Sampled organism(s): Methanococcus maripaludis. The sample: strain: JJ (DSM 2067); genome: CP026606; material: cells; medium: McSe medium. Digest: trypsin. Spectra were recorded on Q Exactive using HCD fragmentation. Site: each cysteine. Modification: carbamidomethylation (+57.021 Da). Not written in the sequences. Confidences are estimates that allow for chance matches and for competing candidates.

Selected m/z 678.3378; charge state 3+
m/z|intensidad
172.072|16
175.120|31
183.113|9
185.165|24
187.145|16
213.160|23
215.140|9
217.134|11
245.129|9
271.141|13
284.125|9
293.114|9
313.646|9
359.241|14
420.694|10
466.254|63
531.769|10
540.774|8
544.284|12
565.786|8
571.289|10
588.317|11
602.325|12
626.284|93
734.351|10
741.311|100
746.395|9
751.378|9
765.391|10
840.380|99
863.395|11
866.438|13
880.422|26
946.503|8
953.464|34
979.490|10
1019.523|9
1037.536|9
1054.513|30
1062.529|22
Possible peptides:
1. [+43.0058]-FPTAKYEVTIVDCPGHR, 40%
2. FPTAK[+43.0058]YEVTIVDCPGHR, 5%
3. something else, 55%
Peaks accounted for (first sequence):
175.120 y1
185.165 int(IV-CO)
187.145 int(TI-CO)
213.160 int(IV)
215.140 int(TI)
293.114 int(YE)
313.646 y5++
420.694 y7++
466.254 y4
531.769 b9-H2O++
540.774 b9++
571.289 b5-NH3
588.317 b5
626.284 y5
734.351 b6-NH3
741.311 y6
751.378 b6
840.380 y7
863.395 b7-NH3
880.422 b7
953.464 y8
979.490 b8
1054.513 y9
1062.529 b9-H2O